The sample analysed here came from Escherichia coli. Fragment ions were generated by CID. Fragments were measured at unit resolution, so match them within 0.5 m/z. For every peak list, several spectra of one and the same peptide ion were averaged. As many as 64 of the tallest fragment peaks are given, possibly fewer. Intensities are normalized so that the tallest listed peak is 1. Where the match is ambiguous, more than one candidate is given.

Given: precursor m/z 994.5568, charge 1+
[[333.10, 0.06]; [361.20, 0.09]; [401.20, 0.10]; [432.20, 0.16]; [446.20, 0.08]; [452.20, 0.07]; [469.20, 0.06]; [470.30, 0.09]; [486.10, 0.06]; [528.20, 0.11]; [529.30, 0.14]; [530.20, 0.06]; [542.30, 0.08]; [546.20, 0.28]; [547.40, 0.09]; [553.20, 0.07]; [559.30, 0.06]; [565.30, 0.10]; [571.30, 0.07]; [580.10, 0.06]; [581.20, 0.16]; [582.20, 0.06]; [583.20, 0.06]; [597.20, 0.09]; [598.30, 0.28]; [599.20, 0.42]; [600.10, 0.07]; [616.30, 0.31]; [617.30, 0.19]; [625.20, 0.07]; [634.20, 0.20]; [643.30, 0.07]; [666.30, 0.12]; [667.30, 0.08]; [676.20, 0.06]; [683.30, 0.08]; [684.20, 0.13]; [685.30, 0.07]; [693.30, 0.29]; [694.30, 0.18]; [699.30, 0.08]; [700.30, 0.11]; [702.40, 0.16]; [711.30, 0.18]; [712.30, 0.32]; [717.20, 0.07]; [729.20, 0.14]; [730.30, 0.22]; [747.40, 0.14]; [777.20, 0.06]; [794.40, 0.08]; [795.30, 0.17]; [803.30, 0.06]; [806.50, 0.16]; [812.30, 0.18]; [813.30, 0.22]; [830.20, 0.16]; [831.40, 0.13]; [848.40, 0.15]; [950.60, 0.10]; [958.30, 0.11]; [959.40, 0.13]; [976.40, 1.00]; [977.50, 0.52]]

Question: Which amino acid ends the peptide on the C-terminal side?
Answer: It is lysine (K).

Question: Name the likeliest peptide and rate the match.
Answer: {"STLFNALTK": "confident, 99%"}

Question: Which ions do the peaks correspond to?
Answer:
361.20  y_3
432.20  y_4
528.20  y_5-H2O
616.30  b_6-H2O
634.20  b_6
693.30  y_6
747.40  b_7
806.50  y_7
848.40  b_8
976.40  precursor-H2O

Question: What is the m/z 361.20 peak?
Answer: Ion: y_3. m/z: 361.20. Corresponds to the last 3 residues (LTK), charge 1+.

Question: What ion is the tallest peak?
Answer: The ion at m/z 976.40 is precursor-H2O, corresponding to the whole peptide after loss of water.

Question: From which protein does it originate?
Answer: Ribosome-binding ATPase YchF (ychF, P0ABU2), residues 16 to 24.

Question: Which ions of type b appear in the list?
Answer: b6, b7 and b8.